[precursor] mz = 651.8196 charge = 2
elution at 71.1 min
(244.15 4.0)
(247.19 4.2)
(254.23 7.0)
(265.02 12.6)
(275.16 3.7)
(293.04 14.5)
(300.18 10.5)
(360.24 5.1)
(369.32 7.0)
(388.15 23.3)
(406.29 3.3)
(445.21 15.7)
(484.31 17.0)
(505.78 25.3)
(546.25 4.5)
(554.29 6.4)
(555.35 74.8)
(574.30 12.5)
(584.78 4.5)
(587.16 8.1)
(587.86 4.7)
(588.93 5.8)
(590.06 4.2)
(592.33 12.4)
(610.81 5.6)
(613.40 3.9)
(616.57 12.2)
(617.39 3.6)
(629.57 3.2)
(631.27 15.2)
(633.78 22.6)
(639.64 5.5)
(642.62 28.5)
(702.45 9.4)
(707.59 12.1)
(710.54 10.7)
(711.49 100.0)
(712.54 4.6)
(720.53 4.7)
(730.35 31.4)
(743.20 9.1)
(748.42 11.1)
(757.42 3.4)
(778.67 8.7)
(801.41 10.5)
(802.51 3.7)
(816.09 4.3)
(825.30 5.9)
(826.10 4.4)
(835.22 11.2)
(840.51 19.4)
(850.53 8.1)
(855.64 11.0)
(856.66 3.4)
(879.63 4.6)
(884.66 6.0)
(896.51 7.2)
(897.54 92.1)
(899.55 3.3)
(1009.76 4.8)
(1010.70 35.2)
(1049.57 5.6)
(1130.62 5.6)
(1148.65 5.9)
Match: EYLGEGVADDVK(+8)
Est. probability: 0.99
Not ruled out: none found
PTMs: a heavy SILAC label on K12; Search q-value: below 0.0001; From protein: Glutamyl-tRNA(Gln) amidotransferase subunit A (gatA, A6QIC8); Neutral mass: 1301.625 Da
Peak labels:
254.23 → y2 +VK(+8)
369.32 → y3 +D
484.31 → y4 +D
555.35 → y5 +A
711.49 → y7 +GV
840.51 → y8 +E
897.54 → y9 +G
1010.70 → y10 +L
505.78 → y10++
293.04 → b2 +EY
406.29 → b3 +L
592.33 → b5 +GE
748.42 → b7 +GV
1049.57 → b10 +ADD
1148.65 → b11 +V
275.16 → b2-H2O
388.15 → b3-H2O
445.21 → b4-H2O
574.30 → b5-H2O
631.27 → b6-H2O
730.35 → b7-H2O
801.41 → b8-H2O
1130.62 → b11-H2O
712.54 → y7 M+1
802.51 → b8-H2O M+1

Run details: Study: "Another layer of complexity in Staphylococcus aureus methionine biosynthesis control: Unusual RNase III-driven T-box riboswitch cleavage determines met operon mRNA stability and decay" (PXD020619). Biological source: Staphylococcus aureus subsp. aureus str. Newman. Proteolysis was carried out with trypsin. Frag. method: CID. Fragment tolerance: 0.5 m/z.